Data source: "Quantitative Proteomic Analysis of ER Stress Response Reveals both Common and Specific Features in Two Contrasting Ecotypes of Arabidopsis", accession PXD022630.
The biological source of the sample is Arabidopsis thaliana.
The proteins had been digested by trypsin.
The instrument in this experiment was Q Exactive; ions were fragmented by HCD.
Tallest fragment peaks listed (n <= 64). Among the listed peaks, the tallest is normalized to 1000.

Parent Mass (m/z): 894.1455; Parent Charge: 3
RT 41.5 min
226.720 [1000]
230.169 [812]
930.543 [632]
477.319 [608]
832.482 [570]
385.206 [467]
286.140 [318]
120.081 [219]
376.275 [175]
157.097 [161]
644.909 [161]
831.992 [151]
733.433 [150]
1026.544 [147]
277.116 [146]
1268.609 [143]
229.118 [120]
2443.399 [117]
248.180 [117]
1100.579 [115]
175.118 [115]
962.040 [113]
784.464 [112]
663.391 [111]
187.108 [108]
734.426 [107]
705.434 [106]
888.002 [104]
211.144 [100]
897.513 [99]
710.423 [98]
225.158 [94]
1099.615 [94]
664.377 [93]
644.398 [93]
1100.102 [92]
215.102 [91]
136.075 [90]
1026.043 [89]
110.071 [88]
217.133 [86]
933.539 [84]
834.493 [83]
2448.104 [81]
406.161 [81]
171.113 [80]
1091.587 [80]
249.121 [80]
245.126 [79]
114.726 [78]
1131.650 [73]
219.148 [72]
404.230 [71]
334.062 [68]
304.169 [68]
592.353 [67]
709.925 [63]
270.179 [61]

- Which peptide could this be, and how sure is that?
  {"VGLDVFEEEPFMK(+229.16)PGLADTK(+229.16)": "99%"}

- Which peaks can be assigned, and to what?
  120.081 = imm. F | 157.097 = b2 | 230.169 = y2-18^2 | 270.179 = b3 | 286.140 = GLD internal | 376.275 = y1 | 385.206 = b4 | 406.161 = FEE internal | 477.319 = y2 | 592.353 = y3 | 644.398 = y8^2 | 663.391 = y4 | 709.925 = y9^2 | 710.423 = y9^2 isotope | 733.433 = PFMK(+229.16) internal | 734.426 = PFMK(+229.16) internal isotope | 831.992 = y11^2 | 888.002 = y12-17^2 | 930.543 = y7

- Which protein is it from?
  Glycerate dehydrogenase HPR, peroxisomal (HPR, Q9C9W5), residues 294 to 313 (shared; other genes: 1).

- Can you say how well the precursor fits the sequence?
  The m/z should be 894.1485 in theory, so the error is -3.3 ppm.

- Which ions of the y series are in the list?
  y1, y2, y3, y4, y7, y8, y9 and y11.